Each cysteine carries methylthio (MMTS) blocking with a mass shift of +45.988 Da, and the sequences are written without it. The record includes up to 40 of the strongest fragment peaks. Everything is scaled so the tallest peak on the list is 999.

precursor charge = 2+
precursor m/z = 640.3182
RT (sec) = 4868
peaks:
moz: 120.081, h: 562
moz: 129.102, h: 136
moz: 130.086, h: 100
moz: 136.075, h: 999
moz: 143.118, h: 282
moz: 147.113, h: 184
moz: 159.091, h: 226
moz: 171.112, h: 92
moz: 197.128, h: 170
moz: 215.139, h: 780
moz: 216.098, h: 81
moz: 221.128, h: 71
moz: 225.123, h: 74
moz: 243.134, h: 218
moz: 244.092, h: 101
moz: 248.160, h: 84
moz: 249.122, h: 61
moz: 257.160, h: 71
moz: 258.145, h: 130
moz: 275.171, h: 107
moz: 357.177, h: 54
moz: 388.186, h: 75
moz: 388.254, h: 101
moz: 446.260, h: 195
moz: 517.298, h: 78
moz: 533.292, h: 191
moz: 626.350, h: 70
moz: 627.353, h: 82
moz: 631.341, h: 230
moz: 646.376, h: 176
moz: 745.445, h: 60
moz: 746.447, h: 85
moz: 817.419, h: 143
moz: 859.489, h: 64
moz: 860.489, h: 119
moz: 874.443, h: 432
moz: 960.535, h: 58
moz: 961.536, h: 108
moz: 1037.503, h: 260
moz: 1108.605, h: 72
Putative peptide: ELYGWNELQK, probability 99%
Modifications: none | Monoisotopic mass: 1278.6245 Da | Bonds covered: 8 of 9 | Species: Marchantia polymorpha | Observed mass: 1278.622 Da | Stretches of unproven order: E1-L2
Matched peaks: 147.113 (y1+); 275.171 (y2+); 388.254 (y3+); 517.298 (y4+); 631.341 (y5+); 817.419 (y6+); 874.443 (y7+); 1037.503 (y8+); 243.134 (b2+); 129.102 (y1-H2O+); 130.086 (y1-NH3+); 257.160 (y2-H2O+); 258.145 (y2-NH3+); 225.123 (b2-H2O+); 388.186 (b3-H2O+); 215.139 (a2+); 216.098 (internal NE-CO); 244.092 (internal NE); 357.177 (internal NEL); 136.075 (imm. Y); 159.091 (imm. W)
Probably co-isolated: GIFTNVISPTTK, 2+, precursor 639.36. Ions: 171.112 (b2+); 248.160 (y2+); 446.260 (y4+); 533.292 (y5+); 646.376 (y6+); 745.445 (y7+); 859.489 (y8+); 960.535 (y9+)

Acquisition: The sample was obtained from Marchantia polymorpha. Protein cleavage by trypsin. Note that the data were acquired on Orbitrap Exploris 480 with HCD fragmentation.